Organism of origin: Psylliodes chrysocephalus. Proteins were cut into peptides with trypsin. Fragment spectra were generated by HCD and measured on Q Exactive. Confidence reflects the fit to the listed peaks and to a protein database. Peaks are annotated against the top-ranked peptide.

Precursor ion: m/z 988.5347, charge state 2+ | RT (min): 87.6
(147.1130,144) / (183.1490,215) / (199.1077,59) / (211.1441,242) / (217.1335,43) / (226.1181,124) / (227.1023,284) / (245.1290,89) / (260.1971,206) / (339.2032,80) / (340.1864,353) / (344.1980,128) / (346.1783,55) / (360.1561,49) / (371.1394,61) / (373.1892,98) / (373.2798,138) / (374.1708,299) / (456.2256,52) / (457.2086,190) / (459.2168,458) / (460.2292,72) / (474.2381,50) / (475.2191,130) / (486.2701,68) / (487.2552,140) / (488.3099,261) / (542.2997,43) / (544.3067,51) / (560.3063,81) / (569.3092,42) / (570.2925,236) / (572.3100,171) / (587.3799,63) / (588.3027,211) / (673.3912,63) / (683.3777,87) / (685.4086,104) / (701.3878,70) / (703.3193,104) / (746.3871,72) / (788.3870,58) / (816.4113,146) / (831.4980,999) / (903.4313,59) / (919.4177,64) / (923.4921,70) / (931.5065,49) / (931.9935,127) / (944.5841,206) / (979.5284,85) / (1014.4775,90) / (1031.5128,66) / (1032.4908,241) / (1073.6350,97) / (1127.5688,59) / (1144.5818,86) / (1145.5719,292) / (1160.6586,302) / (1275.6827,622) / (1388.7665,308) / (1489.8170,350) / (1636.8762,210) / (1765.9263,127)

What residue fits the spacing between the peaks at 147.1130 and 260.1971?
With a residue mass of 113.0841, leucine or isoleucine (L/I) matches the gap of 113.0841.

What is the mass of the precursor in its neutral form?
1975.055 Da, from (m/z − 1.00728) × 2.

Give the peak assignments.
mz,ion
831.4980,y7
1275.6827,y11
340.1864,b3
1489.8170,y13
1388.7665,y12
1160.6586,y10
374.1708,int(PQ[+0.9840]F)
1145.5719,b10
227.1023,int(PQ[+0.9840])
488.3099,y4
211.1441,b2
1032.4908,b9
570.2925,b5-H2O
183.1490,a2
588.3027,b5
1636.8762,y14
944.5841,y8
260.1971,y2
572.3100,int(PFVDI)
816.4113,b7
147.1130,y1
487.2552,b4
373.2798,y3
475.2191,int(PQ[+0.9840]FT)
344.1980,int(PFV)
931.9935,y16²⁺
1765.9263,y15
1014.4775,b9-H2O
245.1290,int(PF)
683.3777,b6-H2O
979.5284,precursor-H2O²⁺
560.3063,a5
701.3878,b6
587.3799,y5
673.3912,a6
1127.5688,b10-H2O
199.1077,int(PQ[+0.9840]-CO)
217.1335,int(PF-CO)

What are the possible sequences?
LPQ[+0.9840]FTIDSEIPFVDILK, 99%

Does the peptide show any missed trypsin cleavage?
None present.

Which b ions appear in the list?
b2, b3, b4, b5, b6, b7, b9 and b10.

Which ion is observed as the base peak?
The m/z 831.4980 peak is y7, meaning the last 7 residues (PFVDILK), charge 1+.